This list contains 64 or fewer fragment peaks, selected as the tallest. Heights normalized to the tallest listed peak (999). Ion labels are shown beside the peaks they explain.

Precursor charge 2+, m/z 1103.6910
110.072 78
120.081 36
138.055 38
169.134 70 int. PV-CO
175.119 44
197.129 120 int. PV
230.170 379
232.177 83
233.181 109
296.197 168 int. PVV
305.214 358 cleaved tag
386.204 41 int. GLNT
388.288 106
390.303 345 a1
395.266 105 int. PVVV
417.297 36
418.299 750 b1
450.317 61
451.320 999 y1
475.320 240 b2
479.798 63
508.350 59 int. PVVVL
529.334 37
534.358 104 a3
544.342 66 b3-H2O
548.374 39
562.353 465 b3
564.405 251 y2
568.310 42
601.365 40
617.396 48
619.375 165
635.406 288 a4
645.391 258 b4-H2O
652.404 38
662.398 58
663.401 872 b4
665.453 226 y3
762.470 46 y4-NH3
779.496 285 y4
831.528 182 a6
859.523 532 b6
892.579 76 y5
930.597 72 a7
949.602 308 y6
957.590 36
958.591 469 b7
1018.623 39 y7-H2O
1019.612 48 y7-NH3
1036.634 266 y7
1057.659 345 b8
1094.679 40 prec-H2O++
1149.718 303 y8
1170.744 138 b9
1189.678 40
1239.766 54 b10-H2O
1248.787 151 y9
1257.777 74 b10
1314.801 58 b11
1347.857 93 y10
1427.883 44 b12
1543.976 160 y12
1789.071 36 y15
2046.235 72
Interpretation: (+304.21)-IGSTPVVVLSGLNTIK(+304.21)
Certainty: confident, 99%
Modified residues: a TMTpro tag on the N-terminus and a TMTpro tag on K16 | Elemental formula: C88[13C]14H178N20[15N]4O28 | Cleavages seen: 14 of 15 | Neutral mass: 2205.367 Da | Stretches of unproven order: P5-V6

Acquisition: Species of origin: Mus musculus. Recorded for this sample: run type: fraction series; material: liver; fraction: 15. Cleavage enzyme: trypsin. Precursors were fragmented using HCD; instrument: Orbitrap Exploris 480.